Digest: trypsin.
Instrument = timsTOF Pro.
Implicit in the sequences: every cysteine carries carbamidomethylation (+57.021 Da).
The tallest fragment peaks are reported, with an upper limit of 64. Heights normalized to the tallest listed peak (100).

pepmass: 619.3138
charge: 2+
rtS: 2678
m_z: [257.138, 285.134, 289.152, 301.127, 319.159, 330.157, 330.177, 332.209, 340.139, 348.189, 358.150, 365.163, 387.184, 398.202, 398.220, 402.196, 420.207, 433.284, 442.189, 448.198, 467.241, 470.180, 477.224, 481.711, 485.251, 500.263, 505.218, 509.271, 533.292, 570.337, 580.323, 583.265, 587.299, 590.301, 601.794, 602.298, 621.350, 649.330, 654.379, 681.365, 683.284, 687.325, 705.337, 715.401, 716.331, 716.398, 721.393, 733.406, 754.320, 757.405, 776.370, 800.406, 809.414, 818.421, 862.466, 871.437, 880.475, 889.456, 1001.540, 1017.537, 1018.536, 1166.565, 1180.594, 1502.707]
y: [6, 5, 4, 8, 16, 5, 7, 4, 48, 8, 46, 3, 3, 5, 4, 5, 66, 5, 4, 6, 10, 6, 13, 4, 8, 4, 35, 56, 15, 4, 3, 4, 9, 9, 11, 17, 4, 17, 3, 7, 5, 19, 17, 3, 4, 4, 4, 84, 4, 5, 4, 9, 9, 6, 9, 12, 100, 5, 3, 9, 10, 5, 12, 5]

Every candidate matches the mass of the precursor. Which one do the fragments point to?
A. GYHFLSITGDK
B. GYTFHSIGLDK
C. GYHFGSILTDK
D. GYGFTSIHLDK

(A)
Number of matched b and y ions: 12 for A, 3 for B, 7 for C and 3 for D.

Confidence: secure, 99%
Annotated peaks: 880.48 (y8) | 733.41 (y7) | 420.21 (y4) | 509.27 (y9++) | 340.14 (b3-H2O) | 358.15 (b3) | 505.22 (b4) | 687.33 (b6-H2O) | 705.34 (b6) | 319.16 (y3) | 533.29 (y5) | 477.22 (a4) | 1180.59 (y10) | 1018.54 (y9 M+1) | 1017.54 (y9) | 862.47 (y8-H2O) | 800.41 (b7-H2O) | 301.13 (YH internal) | 485.25 (HFLS internal) | 348.19 (FLS internal) | 257.14 (HF-CO internal) | 818.42 (b7) | 448.20 (YHF internal) | 285.13 (HF internal) | 402.20 (y4-H2O) | 330.16 (a3) | 500.26 (y9-H2O++) | 398.22 (HFL internal) | 715.40 (y7-H2O) | 387.18 (ITGD internal)